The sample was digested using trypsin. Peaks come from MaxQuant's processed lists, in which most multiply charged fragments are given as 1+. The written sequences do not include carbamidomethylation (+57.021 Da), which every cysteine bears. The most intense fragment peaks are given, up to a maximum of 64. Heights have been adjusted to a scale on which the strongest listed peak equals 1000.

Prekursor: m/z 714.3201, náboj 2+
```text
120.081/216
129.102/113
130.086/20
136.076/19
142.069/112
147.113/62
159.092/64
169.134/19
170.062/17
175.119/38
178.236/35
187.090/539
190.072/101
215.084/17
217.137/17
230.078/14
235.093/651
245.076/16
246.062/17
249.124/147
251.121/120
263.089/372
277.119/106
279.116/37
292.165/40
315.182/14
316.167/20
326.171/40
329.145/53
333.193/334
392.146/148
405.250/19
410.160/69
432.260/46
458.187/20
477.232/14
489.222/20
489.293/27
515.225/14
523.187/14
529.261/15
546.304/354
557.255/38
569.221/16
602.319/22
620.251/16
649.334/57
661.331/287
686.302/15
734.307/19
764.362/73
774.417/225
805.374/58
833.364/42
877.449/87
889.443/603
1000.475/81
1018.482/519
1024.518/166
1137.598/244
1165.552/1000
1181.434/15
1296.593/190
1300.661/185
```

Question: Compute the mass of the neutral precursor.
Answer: Taking the proton mass 1.00728 off the m/z and then multiplying by 2 gives 1426.626 Da.

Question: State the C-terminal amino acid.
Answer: It is lysine (K).

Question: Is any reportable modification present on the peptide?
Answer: No, none to report.

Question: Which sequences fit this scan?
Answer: MMFEDIDGGVWK
Conf.: 99%
Other contenders: nothing close

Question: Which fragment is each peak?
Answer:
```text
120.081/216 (Imm-F)
129.102/113 (y1-H2O)
130.086/20 (y1-NH3)
136.076/19 (?)
142.069/112 (?)
147.113/62 (y1)
159.092/64 (Imm-W)
169.134/19 (?)
170.062/17 (?)
175.119/38 (?)
178.236/35 (?)
187.090/539 (?)
190.072/101 (?)
215.084/17 (?)
217.137/17 (?)
230.078/14 (int DGG)
235.093/651 (a2)
245.076/16 (b2-H2O)
246.062/17 (?)
249.124/147 (int FE-CO)
251.121/120 (int MF-CO)
263.089/372 (b2)
277.119/106 (int FE)
279.116/37 (int MF)
292.165/40 (?)
315.182/14 (y2-H2O)
316.167/20 (y2-NH3)
326.171/40 (?)
329.145/53 (int DGGV)
333.193/334 (y2)
392.146/148 (b3-H2O)
405.250/19 (?)
410.160/69 (b3)
432.260/46 (y3)
458.187/20 (?)
477.232/14 (?)
489.222/20 (?)
489.293/27 (?)
515.225/14 (?)
523.187/14 (int MFED)
529.261/15 (?)
546.304/354 (y5)
557.255/38 (?)
569.221/16 (?)
602.319/22 (?)
620.251/16 (?)
649.334/57 (?)
661.331/287 (y6)
686.302/15 (?)
734.307/19 (?)
764.362/73 (?)
774.417/225 (y7)
805.374/58 (?)
833.364/42 (?)
877.449/87 (?)
889.443/603 (y8)
1000.475/81 (y9-H2O)
1018.482/519 (y9)
1024.518/166 (?)
1137.598/244 (?)
1165.552/1000 (y10)
1181.434/15 (?)
1296.593/190 (y11)
1300.661/185 (?)
```

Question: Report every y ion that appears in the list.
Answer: y1, y2, y3, y5, y6, y7, y8, y9, y10 and y11.

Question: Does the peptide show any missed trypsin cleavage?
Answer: Missed cleavages: none.